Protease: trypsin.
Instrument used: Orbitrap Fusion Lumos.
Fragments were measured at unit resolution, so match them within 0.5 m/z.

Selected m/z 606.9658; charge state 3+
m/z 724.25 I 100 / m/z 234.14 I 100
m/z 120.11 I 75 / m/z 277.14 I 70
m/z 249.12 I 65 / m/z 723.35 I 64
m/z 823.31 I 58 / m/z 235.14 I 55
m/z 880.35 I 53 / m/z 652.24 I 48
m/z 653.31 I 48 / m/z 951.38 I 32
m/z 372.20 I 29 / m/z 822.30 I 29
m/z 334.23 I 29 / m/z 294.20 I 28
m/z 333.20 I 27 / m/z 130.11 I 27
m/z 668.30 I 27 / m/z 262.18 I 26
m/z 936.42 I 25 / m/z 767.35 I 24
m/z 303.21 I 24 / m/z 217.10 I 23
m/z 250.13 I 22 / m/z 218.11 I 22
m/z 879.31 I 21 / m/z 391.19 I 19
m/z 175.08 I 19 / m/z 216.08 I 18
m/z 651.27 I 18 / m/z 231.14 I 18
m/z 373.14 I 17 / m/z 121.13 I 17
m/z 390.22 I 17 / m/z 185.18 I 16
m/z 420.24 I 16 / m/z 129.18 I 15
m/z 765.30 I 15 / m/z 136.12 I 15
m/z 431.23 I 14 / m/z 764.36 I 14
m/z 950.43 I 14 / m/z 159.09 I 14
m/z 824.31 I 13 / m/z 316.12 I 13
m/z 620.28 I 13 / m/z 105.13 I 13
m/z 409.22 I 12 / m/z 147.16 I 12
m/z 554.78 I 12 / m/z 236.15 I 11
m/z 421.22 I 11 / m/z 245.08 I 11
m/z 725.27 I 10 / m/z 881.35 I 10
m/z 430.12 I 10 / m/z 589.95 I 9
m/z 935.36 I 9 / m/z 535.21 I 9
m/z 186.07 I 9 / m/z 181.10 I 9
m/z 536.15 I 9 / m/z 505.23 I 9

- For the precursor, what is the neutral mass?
  Subtract 1.00728 from the m/z and multiply the result by 3: 1817.876 Da.

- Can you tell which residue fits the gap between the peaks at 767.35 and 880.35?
  The gap is 113.00, which matches leucine or isoleucine (L/I), residue mass 113.08.

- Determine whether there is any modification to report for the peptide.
  Yes, list carbamidomethylation on C4.

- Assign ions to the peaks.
  175.08 y1, 303.21 y2, 505.23 y4, 668.30 y5, 767.35 y6, 880.35 y7, 620.28 y10^2+, 216.08 b2, 823.31 b14^2+, 651.27 y5-NH3, 245.08 a3, 120.11 immonium F, 136.12 immonium Y, 881.35 y7 M+1

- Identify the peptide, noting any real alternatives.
  SQGC(cam)FPVYLVYSDKR, confident, 99%

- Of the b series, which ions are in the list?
  b2 and b14.

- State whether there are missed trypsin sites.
  1, C-terminal to K14.